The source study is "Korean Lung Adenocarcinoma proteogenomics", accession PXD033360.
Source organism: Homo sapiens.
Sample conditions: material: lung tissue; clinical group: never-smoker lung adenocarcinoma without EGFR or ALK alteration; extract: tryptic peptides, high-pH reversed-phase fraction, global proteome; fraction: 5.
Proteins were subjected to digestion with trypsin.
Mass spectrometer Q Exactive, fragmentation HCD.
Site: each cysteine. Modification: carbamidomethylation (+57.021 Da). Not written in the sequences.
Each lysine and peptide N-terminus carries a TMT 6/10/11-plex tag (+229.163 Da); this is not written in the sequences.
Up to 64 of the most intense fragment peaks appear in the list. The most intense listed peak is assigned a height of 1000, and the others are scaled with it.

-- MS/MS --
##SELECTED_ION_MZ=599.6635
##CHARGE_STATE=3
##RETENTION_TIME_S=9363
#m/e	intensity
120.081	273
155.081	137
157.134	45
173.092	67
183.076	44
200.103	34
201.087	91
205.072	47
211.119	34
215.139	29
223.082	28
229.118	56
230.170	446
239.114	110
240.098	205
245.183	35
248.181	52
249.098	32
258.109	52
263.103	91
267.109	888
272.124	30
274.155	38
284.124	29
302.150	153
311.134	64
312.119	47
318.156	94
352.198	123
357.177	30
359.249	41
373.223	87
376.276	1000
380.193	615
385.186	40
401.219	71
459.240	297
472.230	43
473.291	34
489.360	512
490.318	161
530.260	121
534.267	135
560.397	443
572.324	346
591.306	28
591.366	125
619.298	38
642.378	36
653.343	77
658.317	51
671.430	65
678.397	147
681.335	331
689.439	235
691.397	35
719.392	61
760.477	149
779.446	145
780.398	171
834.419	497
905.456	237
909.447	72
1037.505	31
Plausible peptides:
#1 GGDLFDAITSTNK	very strong, 99%
Modified residues: only the fixed ones; Monoisotopic mass: 1795.9722 Da; Cleavages seen: 10 of 12; Observed mass: 1795.969 Da
Explained peaks: 120.081 [immonium F], 230.170 [cleaved tag], 359.249 [y1-17], 376.276 [y1], 459.240 [b3], 473.291 [y2-17], 490.318 [y2], 572.324 [b4], 591.366 [y3], 678.397 [y4], 691.397 [a5], 719.392 [b5], 779.446 [y5], 834.419 [b6], 905.456 [b7]